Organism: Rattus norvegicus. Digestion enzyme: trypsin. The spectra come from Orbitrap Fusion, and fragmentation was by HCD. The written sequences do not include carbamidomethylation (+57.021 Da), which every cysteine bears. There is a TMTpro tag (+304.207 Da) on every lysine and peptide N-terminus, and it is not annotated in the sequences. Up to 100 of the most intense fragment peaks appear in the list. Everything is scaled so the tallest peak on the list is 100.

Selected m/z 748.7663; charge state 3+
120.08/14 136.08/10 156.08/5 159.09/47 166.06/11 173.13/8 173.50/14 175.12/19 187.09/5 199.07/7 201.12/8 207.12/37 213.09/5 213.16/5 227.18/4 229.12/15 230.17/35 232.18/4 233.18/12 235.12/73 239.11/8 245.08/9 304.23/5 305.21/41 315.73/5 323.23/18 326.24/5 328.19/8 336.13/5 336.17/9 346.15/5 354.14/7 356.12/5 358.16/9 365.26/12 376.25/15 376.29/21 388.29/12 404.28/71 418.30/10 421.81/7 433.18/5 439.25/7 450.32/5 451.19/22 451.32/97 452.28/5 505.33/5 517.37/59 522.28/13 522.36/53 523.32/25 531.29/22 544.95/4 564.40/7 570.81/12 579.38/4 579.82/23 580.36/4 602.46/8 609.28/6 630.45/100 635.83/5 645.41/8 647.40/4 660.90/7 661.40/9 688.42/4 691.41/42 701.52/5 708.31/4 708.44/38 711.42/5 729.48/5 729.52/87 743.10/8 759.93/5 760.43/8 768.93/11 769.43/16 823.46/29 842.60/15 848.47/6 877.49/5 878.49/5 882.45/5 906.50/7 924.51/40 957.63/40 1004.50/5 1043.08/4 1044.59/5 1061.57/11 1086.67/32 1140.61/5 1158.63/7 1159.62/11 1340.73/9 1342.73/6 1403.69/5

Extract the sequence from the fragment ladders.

In neutral form, the 3+ precursor at m/z 748.7663 has a mass of 2243.277 Da.

y-ion series, C-terminus onward, starting at 19.018 (water plus a proton):
y1 451.32: +432.30 = K(+304.21)
y2 522.36: +71.04 = A
y3 708.44: +186.08 = W
y4 823.46: +115.02 = D
y5 924.51: +101.05 = T
y6 1061.57: +137.06 = H
y7 1158.63: +97.06 = P
How far from the last y ion to MH+? 1085.65 = a gap, left open

Here is the b series, read from the N-terminus and starting from a proton (1.007):
b1 404.28: +403.27 = V with the terminal +304.21
b2 517.37: +113.09 = L/I
b3 630.45: +113.08 = L/I
b4 729.52: +99.07 = V
b5 842.60: +113.08 = L/I
b6 957.63: +115.03 = D
b7 1086.67: +129.04 = E

It matches VLLVIDEPHTDWAK, which is 2243.281 Da by calculation. The masses do not tell L from I, so that choice is not read from the ladders.

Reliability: 99%
Interpreted peaks: imm. W (159.09), internal ID-CO (201.12), internal PH-CO (207.12), internal LV (213.16), internal LL (227.18), internal ID (229.12), internal PH (235.12), internal HT (239.11), internal DE (245.08), cleaved tag (305.21), internal LLV (326.24), internal VID (328.19), internal HTD-H2O (336.13), internal PHT (336.17), internal HTD (354.14), internal IDE (358.16), a1 (376.29), b1 (404.28), internal PHTD (451.19), y1 (451.32), y2-NH3 (505.33), b2 (517.37), y6-H2O²⁺ (522.28), y2 (522.36), y6²⁺ (531.29), y7-H2O²⁺ (570.81), y7²⁺ (579.82), a3 (602.46), b3 (630.45), b9²⁺ (660.90), b9²⁺ iso1 (661.40), y3-NH3 (691.41), a4 (701.52), internal PHTDWA (708.31), y3 (708.44), b10²⁺ (711.42), b4 (729.52), prec-NH3³⁺ (743.10), b11-H2O²⁺ (759.93), b11-H2O²⁺ iso1 (760.43), b11²⁺ (768.93), b11²⁺ iso1 (769.43), y4 (823.46), b5 (842.60), y5-H2O (906.50), y5 (924.51), b6 (957.63), y6 (1061.57), b7 (1086.67), y7-H2O (1140.61), y7 (1158.63)